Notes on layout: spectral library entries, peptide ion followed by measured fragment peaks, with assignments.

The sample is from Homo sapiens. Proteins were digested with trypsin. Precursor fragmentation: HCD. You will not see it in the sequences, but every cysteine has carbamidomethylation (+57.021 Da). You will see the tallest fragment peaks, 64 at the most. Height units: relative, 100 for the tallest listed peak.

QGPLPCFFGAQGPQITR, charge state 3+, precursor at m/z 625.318
101.0717	16	a1
102.0555	4	?
110.0715	3	?
115.0866	8	?
120.0810	100	F immonium
129.0661	11	int GA
129.1022	19	?
130.0652	3	?
130.0863	8	?
133.0433	4	C(cam) immonium
136.0760	26	?
147.1126	16	?
155.0820	4	int GP
159.0917	4	?
175.1194	23	y1
178.0535	8	?
183.1492	9	int PL-CO
186.0882	4	b2
187.1442	5	?
197.1289	4	?
199.1807	4	?
201.1235	8	?
210.0249	11	?
211.1441	8	int PL
226.1192	12	int PQ
230.0763	3	?
230.0967	3	int PC-CO
239.0949	4	?
240.1344	11	?
258.0911	19	int PC
258.1458	8	?
266.1134	17	b3-NH3
267.1491	3	?
276.1651	9	y2
283.1396	12	b3
288.2044	3	?
295.1053	3	?
299.1704	3	y5-NH3++
307.6849	10	y5++
350.2168	7	?
351.2030	10	?
368.2288	4	a4
377.1655	4	?
378.2131	7	b4-H2O
389.2529	4	y3
394.1725	3	?
396.2233	4	b4
405.1595	12	int PCF
500.2891	3	y4-NH3
517.3088	9	y4
588.8209	9	?
606.8338	16	?
614.3624	22	y5
653.3094	5	b6
654.3210	5	?
671.3849	46	y6
738.4482	3	?
754.3767	3	?
782.4136	9	y7-NH3
799.4424	24	y7
870.4830	8	y8
910.4718	4	y9-NH3
927.4960	24	y9
1074.5662	4	y10
Match confidence: 99%

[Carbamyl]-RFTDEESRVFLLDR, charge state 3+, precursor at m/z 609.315
129.1024	8	?
143.1180	23	?
157.0973	3	?
171.1128	13	?
173.1287	3	?
175.1190	44	y1
191.1183	3	?
199.1800	3	?
242.1494	10	?
335.1597	3	?
355.0692	19	?
396.2853	9	?
403.2288	7	y3
503.2957	54	y8++
516.3142	7	y4
520.2493	3	?
532.7417	9	b8++
540.7930	3	?
546.2291	9	b4-NH3
549.4036	14	?
550.3970	4	?
563.2582	28	b4
567.8159	7	y9++
572.7625	3	?
588.9707	3	?
589.2947	11	?
589.9667	13	?
594.9761	53	?
598.2978	3	?
603.3007	3	prec-H2O+++
603.6369	100	prec-NH3+++
605.8189	8	?
632.3395	32	y10++
662.8256	12	?
663.3799	11	y5
675.2718	3	b5-NH3
689.8513	7	y11++
690.3517	7	y11++ isotope
692.3037	3	b5
712.3555	7	b11++
719.3718	22	?
740.3763	4	y12++
740.8774	9	?
762.4564	12	y6
769.3926	3	?
773.4311	4	?
778.3398	4	?
780.8605	3	?
792.9051	27	?
804.3184	9	b6-NH3
804.8993	6	y13-H2O++
805.4048	8	y13-NH3++
813.9064	14	y13++
815.5297	3	?
817.8917	15	b13-NH3++
820.4166	3	?
821.3498	16	b6
826.4056	15	b13++
826.9096	21	b13++ isotope
828.4218	31	?
831.4747	6	?
840.3837	7	?
1089.5717	3	?
1144.5188	8	?
Match confidence: 99%